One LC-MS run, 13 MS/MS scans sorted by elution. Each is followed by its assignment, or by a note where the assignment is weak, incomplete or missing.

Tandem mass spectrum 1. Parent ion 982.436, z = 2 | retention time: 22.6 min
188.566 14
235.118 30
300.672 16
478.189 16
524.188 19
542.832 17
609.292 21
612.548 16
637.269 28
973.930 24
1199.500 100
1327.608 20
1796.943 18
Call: EC(cam)PHLKPTPSQC(cam)C(cam)GHR, 0.60
Measured neutral mass: 1962.857 Da
Peak labels: [(235.118, "PH internal"), (524.188, "b4"), (637.269, "b5"), (973.930, "p-NH3(2+)"), (1199.500, "y10"), (1327.608, "y11")]

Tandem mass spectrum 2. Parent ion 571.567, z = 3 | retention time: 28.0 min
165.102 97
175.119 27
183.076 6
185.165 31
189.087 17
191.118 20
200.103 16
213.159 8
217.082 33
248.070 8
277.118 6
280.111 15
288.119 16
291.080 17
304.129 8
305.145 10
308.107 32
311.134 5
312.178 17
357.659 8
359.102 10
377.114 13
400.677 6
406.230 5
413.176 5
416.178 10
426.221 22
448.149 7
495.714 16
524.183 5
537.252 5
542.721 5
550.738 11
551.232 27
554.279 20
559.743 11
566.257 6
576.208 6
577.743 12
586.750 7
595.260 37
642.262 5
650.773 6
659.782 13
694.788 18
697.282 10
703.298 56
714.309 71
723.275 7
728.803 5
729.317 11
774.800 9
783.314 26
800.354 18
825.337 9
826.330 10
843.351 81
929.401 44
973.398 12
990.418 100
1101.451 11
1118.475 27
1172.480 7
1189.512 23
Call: FC(cam)SEAQFEC(cam)QNHR, 0.99
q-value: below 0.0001 | Source protein: Prolow-density lipoprotein receptor-related protein 1 (LRP1, Q07954) | Residues: 2733-2745 | Species: Homo sapiens | Measured neutral mass: 1711.679 Da
Peak labels: [(175.119, "y1"), (189.087, "SE-CO internal"), (200.103, "AQ internal"), (217.082, "SE internal"), (248.070, "C(cam)S internal"), (277.118, "FE internal"), (280.111, "a2"), (288.119, "SEA internal"), (308.107, "b2"), (312.178, "y2"), (357.659, "y5(2+)"), (359.102, "C(cam)SE-H2O internal"), (377.114, "C(cam)SE internal"), (413.176, "y6-H2O(2+)"), (416.178, "SEAQ internal"), (426.221, "y3"), (448.149, "C(cam)SEA internal"), (495.714, "y7(2+)"), (524.183, "b4"), (537.252, "y4-NH3"), (550.738, "y8-H2O(2+)"), (551.232, "y8-NH3(2+)"), (554.279, "y4"), (559.743, "y8(2+)"), (586.750, "y9-NH3(2+)"), (595.260, "y9(2+)"), (650.773, "y10-H2O(2+)"), (659.782, "y10(2+)"), (694.788, "y11-NH3(2+)"), (697.282, "y5-NH3"), (703.298, "y11(2+)"), (714.309, "y5"), (723.275, "b6"), (774.800, "y12-NH3(2+)"), (783.314, "y12(2+)"), (825.337, "y6-H2O"), (826.330, "y6-NH3"), (843.351, "y6"), (973.398, "y7-NH3"), (990.418, "y7"), (1101.451, "y8-NH3"), (1118.475, "y8"), (1172.480, "y9-NH3"), (1189.512, "y9")]

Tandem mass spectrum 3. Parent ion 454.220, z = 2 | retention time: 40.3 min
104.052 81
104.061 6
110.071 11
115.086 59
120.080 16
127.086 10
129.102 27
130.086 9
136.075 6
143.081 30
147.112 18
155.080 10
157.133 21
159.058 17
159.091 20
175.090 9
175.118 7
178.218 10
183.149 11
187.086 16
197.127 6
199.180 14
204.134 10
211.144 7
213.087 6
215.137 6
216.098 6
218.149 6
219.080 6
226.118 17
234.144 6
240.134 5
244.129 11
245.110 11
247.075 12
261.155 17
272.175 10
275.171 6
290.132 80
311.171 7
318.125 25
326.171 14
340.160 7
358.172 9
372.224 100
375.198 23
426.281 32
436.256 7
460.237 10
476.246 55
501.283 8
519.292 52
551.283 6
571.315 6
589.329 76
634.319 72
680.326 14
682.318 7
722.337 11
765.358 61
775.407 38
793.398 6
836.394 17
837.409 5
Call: AAMDFPGAK, 0.99
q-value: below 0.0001 | Source protein: Aminomethyltransferase, mitochondrial (AMT, P48728) | Residues: 298-306 | Species: Homo sapiens | Measured neutral mass: 906.425 Da
Peak labels: [(104.052, "immonium M"), (115.086, "a2"), (120.080, "immonium F"), (127.086, "PG-CO internal"), (129.102, "y1-H2O"), (130.086, "y1-NH3"), (143.081, "b2"), (147.112, "y1"), (155.080, "PG internal"), (218.149, "y2"), (219.080, "MD-CO internal"), (226.118, "PGA internal"), (247.075, "MD internal"), (275.171, "y3"), (372.224, "y4"), (519.292, "y5"), (634.319, "y6"), (765.358, "y7"), (836.394, "y8")]
Likely co-fragmented peptide: MWITNGGK (2+, m/z 453.73): y2 204.134, y3 261.155, b2 318.125, y4 375.198, y5 476.246, y6 589.329, y7 775.407

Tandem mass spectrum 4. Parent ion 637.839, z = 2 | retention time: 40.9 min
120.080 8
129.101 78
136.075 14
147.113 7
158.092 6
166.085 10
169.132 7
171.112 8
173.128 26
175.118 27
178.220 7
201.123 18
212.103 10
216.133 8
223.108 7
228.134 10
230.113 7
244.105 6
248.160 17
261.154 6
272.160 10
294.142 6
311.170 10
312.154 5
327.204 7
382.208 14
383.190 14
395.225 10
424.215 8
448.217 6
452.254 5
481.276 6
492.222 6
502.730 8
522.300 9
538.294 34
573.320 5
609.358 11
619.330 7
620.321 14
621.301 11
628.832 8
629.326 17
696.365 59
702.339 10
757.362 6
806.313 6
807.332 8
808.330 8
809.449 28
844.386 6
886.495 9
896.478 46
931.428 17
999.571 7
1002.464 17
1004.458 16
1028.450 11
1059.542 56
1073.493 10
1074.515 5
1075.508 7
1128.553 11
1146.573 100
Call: KSYSLGSIYTR, 0.99
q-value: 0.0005 | Source protein: Three-prime repair exonuclease 1 (TREX1, Q9NSU2) | Residues: 175-185 | Species: Homo sapiens | Measured neutral mass: 1273.663 Da
Peak labels: [(136.075, "immonium Y"), (158.092, "y1-NH3"), (171.112, "LG internal"), (175.118, "y1"), (216.133, "b2"), (311.170, "y5-H2O(2+)"), (448.217, "b4-H2O"), (628.832, "p-H2O(2+)"), (629.326, "p-NH3(2+)"), (696.365, "y6"), (809.449, "y7"), (896.478, "y8"), (1059.542, "y9"), (1128.553, "y10-H2O"), (1146.573, "y10")]
Likely co-fragmented peptide: SLAASSSFYGQR (2+, m/z 637.31): b2 201.123, b3 272.160, y6 757.362, y7 844.386, y8 931.428, y9 1002.464, y10 1073.493

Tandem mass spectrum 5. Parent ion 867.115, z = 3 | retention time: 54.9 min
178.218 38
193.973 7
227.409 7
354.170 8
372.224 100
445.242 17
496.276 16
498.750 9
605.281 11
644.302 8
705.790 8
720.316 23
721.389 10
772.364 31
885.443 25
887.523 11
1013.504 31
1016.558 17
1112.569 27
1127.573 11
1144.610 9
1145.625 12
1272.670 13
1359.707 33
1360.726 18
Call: KPASEMQLQVQSQQEELEQLKK, 0.90
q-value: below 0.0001 | Source protein: TBC1 domain family member 2B (TBC1D2B, Q9UPU7) | Residues: 335-356 | Species: Homo sapiens | Measured neutral mass: 2598.323 Da
Peak labels: [(644.302, "b6"), (772.364, "b7"), (885.443, "b8"), (887.523, "y7"), (1013.504, "b9"), (1016.558, "y8"), (1112.569, "b10"), (1144.610, "y9"), (1272.670, "y10"), (1359.707, "y11")]

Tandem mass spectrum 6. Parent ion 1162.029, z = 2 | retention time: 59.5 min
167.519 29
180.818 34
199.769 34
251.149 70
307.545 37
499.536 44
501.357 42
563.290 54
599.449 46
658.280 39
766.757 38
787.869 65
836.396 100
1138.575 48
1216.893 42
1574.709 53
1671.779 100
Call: SLFC(cam)GSPPPEAASEKLESC(cam)EK, 0.60
Measured neutral mass: 2322.043 Da
Peak labels: [(787.869, "y14(2+)"), (836.396, "b16(2+)"), (1574.709, "y14"), (1671.779, "b16")]

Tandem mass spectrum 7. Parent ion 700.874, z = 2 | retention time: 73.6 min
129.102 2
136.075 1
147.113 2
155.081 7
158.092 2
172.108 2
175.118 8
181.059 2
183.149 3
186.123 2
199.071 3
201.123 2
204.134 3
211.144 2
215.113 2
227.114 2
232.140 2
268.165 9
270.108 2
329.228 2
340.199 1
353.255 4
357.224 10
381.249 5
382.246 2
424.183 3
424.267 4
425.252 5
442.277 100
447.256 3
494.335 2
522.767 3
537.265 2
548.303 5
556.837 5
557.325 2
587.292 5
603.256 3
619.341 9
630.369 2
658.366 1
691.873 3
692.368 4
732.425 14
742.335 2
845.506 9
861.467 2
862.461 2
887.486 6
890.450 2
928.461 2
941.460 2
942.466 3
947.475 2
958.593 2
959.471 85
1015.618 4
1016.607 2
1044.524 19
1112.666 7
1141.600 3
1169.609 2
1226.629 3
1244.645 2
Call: LSRPGFWDPIGR, 0.99
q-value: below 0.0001 | Source protein: Acyl-CoA-binding domain-containing protein 5 (ACBD5, Q5T8D3) | Residues: 85-96 | Species: Homo sapiens | Measured neutral mass: 1399.733 Da
Peak labels: [(155.081, "PG internal"), (158.092, "y1-NH3"), (175.118, "y1"), (183.149, "PI-CO internal"), (201.123, "b2"), (211.144, "PI internal"), (215.113, "y2-NH3"), (232.140, "y2"), (268.165, "PIG internal"), (329.228, "a3"), (340.199, "b3-NH3"), (357.224, "b3"), (424.267, "y4-H2O"), (425.252, "y4-NH3"), (442.277, "y4"), (522.767, "y9(2+)"), (603.256, "PGFWD internal"), (630.369, "a6"), (658.366, "b6"), (691.873, "p-H2O(2+)"), (890.450, "y7"), (941.460, "b8-H2O"), (947.475, "y8"), (959.471, "b8"), (1044.524, "y9"), (1169.609, "b10"), (1226.629, "b11")]

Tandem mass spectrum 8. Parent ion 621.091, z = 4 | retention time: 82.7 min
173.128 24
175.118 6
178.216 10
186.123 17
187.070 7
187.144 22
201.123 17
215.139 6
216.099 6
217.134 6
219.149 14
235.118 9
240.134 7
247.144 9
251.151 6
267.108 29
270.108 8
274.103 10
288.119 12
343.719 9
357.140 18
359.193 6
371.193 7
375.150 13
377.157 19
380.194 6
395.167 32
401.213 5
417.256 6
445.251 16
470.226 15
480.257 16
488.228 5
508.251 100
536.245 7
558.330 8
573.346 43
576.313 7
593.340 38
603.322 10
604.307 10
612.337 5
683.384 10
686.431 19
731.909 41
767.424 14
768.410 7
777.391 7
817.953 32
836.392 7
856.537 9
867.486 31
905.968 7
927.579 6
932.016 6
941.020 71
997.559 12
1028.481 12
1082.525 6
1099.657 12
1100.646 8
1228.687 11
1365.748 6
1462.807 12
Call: ISGETIFVTAPHEATAGIIGVNRK, 0.99
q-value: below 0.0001 | Source protein: Clathrin heavy chain 1 (CLTC, Q00610) | Residues: 298-321 | Species: Homo sapiens | Measured neutral mass: 2480.335 Da
Peak labels: [(173.128, "a2"), (187.070, "GE internal"), (187.144, "TI-CO internal"), (201.123, "b2"), (215.139, "TI internal"), (219.149, "FV-CO internal"), (235.118, "PH internal"), (240.134, "b3-H2O"), (247.144, "FV internal"), (267.108, "HE internal"), (270.108, "GET-H2O internal"), (274.103, "SGE internal"), (288.119, "GET internal"), (343.719, "y6(2+)"), (375.150, "SGET internal"), (417.256, "y3"), (470.226, "b5-H2O"), (536.245, "PHEAT internal"), (573.346, "y5"), (683.384, "y13(2+)"), (686.431, "y6"), (731.909, "y14(2+)"), (767.424, "y15(2+)"), (817.953, "y16(2+)"), (856.537, "y8"), (867.486, "y17(2+)"), (927.579, "y9"), (932.016, "y18-H2O(2+)"), (941.020, "y18(2+)"), (997.559, "y19(2+)"), (1099.657, "y11"), (1365.748, "y13"), (1462.807, "y14")]

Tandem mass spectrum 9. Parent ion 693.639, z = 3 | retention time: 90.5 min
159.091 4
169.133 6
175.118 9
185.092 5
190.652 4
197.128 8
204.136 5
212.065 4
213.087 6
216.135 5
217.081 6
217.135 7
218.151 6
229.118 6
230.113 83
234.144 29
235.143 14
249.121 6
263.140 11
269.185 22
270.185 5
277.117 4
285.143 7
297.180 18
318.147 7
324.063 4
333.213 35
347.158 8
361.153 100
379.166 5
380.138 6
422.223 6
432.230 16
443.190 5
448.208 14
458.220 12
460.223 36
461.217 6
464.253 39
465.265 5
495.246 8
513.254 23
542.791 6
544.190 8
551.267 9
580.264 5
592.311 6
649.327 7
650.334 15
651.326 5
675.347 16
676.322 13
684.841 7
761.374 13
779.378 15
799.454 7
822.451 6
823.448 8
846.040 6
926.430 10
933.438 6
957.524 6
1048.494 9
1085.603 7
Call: VYFPDDTDEAFEVESSTK, 0.90
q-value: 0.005 | Source protein: Unconventional myosin-VIIa (MYO7A, Q13402) | Residues: 1906-1923 | Species: Homo sapiens | Measured neutral mass: 2077.895 Da
Peak labels: [(235.143, "a2"), (263.140, "b2"), (422.223, "y4"), (551.267, "y5"), (650.334, "y6"), (761.374, "y7-H2O"), (779.378, "y7")]

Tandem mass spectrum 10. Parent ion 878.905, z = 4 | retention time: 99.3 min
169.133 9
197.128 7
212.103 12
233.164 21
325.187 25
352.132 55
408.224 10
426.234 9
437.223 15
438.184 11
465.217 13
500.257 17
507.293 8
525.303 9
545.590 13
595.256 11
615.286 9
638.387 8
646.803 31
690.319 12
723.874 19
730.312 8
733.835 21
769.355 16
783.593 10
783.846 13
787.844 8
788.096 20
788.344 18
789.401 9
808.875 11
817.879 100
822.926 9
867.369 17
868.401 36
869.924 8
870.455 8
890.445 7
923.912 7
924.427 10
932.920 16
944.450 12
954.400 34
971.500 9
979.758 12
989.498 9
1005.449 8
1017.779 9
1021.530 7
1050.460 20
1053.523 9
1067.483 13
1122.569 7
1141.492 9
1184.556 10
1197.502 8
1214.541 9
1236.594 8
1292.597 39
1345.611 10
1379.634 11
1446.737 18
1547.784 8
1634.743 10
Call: MGYLPVQTVLEGDNMETPASSPQLSHDDTHSR, 0.99
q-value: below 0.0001 | Source protein: Isoform 9 of Dystrophin (DMD, P11532-15) | Residues: 932-963 | Species: Homo sapiens | Measured neutral mass: 3511.591 Da
Peak labels: [(169.133, "PV-CO internal"), (197.128, "PV internal"), (325.187, "PVQ internal"), (352.132, "b3"), (426.234, "PVQT internal"), (437.223, "a4"), (465.217, "b4"), (500.257, "y4"), (525.303, "PVQTV internal"), (545.590, "y15(3+)"), (615.286, "y5"), (638.387, "PVQTVL internal"), (646.803, "y11(2+)"), (690.319, "y12(2+)"), (730.312, "y6"), (733.835, "y13(2+)"), (769.355, "y14(2+)"), (789.401, "b7"), (808.875, "y15-H2O(2+)"), (817.879, "y15(2+)"), (867.369, "y7"), (868.401, "y16(2+)"), (890.445, "b8"), (923.912, "y17-H2O(2+)"), (932.920, "y17(2+)"), (954.400, "y8"), (971.500, "b9-H2O"), (1050.460, "y9-NH3"), (1067.483, "y9"), (1141.492, "y21(2+)"), (1197.502, "y22-NH3(2+)"), (1292.597, "y11"), (1379.634, "y12"), (1634.743, "y15")]
Likely co-fragmented peptide: IPTPLNTSGVQVIC(cam)MK (2+, m/z 879.47): y3 438.184, y10 1122.569, y13 1446.737, y14 1547.784

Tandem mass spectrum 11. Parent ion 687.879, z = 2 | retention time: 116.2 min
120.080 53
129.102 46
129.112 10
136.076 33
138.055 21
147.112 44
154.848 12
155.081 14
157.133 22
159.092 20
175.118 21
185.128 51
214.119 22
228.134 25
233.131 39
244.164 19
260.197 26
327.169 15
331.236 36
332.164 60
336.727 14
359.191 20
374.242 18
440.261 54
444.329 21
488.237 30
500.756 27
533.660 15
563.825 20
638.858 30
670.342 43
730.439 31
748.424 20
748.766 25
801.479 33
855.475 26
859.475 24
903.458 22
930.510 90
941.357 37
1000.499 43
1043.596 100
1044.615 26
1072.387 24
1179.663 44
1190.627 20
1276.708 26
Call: LAM(ox)LEEDLLALK, 0.99
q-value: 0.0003 | Source protein: 3-hydroxyisobutyryl-CoA hydrolase, mitochondrial (HIBCH, Q6NVY1) | Residues: 222-233 | Species: Homo sapiens | Measured neutral mass: 1373.743 Da
Peak labels: [(129.102, "y1-H2O"), (147.112, "y1"), (157.133, "a2"), (185.128, "b2"), (260.197, "y2"), (331.236, "y3"), (332.164, "b3"), (801.479, "y7"), (930.510, "y8"), (1043.596, "y9"), (1190.627, "y10")]

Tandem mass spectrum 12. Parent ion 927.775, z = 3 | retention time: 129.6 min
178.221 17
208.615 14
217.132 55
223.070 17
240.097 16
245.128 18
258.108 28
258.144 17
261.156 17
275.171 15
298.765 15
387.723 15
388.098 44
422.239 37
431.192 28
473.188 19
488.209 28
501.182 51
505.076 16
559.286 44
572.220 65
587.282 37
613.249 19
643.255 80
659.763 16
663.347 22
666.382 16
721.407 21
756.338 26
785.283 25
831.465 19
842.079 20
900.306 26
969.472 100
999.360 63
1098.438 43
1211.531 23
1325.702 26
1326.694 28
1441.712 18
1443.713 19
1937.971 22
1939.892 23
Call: EQPFGEGVPLDGDDPEHIQWIFQK, 0.90
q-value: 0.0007 | Source protein: NEDD8-activating enzyme E1 catalytic subunit (UBA3, Q8TBC4) | Residues: 261-284 | Species: Homo sapiens | Measured neutral mass: 2780.303 Da
Peak labels: [(240.097, "b2-H2O"), (258.108, "b2"), (258.144, "y2-NH3"), (275.171, "y2"), (422.239, "y3"), (431.192, "PFGE internal"), (587.282, "PFGEGV internal"), (613.249, "PLDGDD internal"), (663.347, "y10(2+)"), (721.407, "y5"), (842.079, "y22(3+)"), (969.472, "y16(2+)"), (1325.702, "y10"), (1326.694, "y10 M+1")]

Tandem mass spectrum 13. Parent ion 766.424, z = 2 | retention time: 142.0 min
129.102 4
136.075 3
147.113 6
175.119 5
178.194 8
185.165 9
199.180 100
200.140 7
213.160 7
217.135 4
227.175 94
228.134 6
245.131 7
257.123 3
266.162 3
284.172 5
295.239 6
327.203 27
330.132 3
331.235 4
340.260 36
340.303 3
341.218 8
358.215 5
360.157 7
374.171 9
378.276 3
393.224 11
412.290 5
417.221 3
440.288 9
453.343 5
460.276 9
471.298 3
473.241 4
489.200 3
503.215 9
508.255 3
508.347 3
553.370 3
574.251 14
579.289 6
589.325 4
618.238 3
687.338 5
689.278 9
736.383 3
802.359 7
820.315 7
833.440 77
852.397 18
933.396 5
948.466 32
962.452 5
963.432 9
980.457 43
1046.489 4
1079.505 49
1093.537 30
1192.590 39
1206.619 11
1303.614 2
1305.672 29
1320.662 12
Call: LIILMDPFEEALK, 0.99
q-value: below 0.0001 | Source protein: Long-chain-fatty-acid--CoA ligase 6 (ACSL6, Q9UKU0) | Residues: 223-235 | Species: Homo sapiens | Measured neutral mass: 1530.833 Da
Peak labels: [(129.102, "y1-H2O"), (147.113, "y1"), (199.180, "a2"), (217.135, "LM-CO internal"), (227.175, "b2"), (245.131, "LM internal"), (330.132, "EEA internal"), (331.235, "y3"), (340.260, "b3"), (358.215, "ILM internal"), (360.157, "LMD internal"), (374.171, "PFE internal"), (417.221, "y7(2+)"), (453.343, "b4"), (460.276, "y4"), (471.298, "IILM internal"), (473.241, "ILMD internal"), (489.200, "DPFE internal"), (503.215, "PFEE internal"), (574.251, "PFEEA internal"), (589.325, "y5"), (687.338, "PFEEAL internal"), (736.383, "y6"), (833.440, "y7"), (948.466, "y8"), (1079.505, "y9"), (1192.590, "y10"), (1305.672, "y11")]
Likely co-fragmented peptide: VLNLIQSWADAFR (2+, m/z 766.91): y1 175.119, b2 213.160, b3 327.203, y3 393.224, b4 440.288, y4 508.255, b5 553.370, y5 579.289, y7 852.397, y8 980.457, y9 1093.537, y10 1206.619, y11 1320.662

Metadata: Sample source (organism): Homo sapiens. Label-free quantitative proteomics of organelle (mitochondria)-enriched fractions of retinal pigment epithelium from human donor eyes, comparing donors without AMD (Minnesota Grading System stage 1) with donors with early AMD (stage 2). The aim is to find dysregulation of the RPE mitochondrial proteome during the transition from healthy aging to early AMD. The sample: material: retinal pigment epithelium, organelle-enriched fraction; clinical group: early AMD (Minnesota Grading System stage 2). Protein cleavage by trypsin. The measurements were made on Orbitrap Fusion Lumos.